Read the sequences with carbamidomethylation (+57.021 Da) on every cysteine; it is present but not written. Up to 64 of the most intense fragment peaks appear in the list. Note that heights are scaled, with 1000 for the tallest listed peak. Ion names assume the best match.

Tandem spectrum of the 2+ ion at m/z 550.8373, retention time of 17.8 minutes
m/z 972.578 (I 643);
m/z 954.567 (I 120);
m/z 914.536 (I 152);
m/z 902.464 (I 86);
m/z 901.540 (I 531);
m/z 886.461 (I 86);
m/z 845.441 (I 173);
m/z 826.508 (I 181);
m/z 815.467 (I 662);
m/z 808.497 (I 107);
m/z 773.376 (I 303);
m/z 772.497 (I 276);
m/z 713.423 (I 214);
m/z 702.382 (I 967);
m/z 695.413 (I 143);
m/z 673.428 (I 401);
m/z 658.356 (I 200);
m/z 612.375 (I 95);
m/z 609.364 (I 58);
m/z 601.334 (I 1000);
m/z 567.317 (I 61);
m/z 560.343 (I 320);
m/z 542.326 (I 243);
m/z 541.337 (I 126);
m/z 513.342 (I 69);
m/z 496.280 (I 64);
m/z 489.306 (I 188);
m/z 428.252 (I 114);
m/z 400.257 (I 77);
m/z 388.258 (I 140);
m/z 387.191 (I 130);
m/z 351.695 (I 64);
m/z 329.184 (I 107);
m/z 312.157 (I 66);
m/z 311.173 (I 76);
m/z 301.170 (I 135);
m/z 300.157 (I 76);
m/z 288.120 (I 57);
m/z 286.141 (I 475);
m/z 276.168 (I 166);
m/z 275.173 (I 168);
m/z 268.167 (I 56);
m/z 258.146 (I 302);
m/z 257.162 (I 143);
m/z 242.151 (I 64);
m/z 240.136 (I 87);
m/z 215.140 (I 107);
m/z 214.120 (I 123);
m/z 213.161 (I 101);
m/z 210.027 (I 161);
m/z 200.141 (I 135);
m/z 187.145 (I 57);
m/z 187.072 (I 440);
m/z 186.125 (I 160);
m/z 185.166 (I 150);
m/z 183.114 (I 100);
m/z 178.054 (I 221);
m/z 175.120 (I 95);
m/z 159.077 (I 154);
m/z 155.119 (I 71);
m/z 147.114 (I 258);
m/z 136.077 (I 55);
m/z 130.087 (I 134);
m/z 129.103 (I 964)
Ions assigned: {"129.10": "y1-H2O", "130.09": "y1-NH3", "147.11": "y1", "183.11": "b2-NH3", "200.14": "b2", "257.16": "y2-H2O", "258.15": "y2-NH3", "275.17": "y2", "300.16": "int. AEV", "311.17": "b3-H2O", "312.16": "b3-NH3", "329.18": "b3", "388.26": "y3", "400.26": "a4", "428.25": "b4", "489.31": "y4", "513.34": "a5", "541.34": "b5", "542.33": "prec-NH3^2", "560.34": "y5", "612.38": "b6", "673.43": "y6", "695.41": "b7-H2O", "713.42": "b7", "772.50": "y7", "808.50": "b8-H2O", "826.51": "b8", "901.54": "y8", "954.57": "b9", "972.58": "y9"}
Rank 1: KAEVIATLQK
Estimated probability: 0.99
Modifications: none; Precursor error: -0.1 ppm; Matched intensity: 48%; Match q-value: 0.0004; Protein: Chromosome partition protein Smc (smc, Q1PZG8); Residues: 385-394; Taxon: Kuenenia stuttgartiensis; Precursor neutral mass: 1099.660 Da
Further peaks fit a co-eluting peptide: GEVITPVETR [z=2] - y1 175.12, b2 187.07, y2 276.17, b3 286.14, y5 601.33, y6 702.38, y7 815.47, y8 914.54

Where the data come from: Sample origin: Candidatus Kuenenia stuttgartensis. Recorded for this sample: run type: fraction series; strain: CSTR1; material: cell extract; extract: size exclusion fraction F4 (0.5 mL); fraction: F4. Digestion of the proteins employed trypsin. Fragmentation was carried out by HCD, with Orbitrap Fusion as the instrument.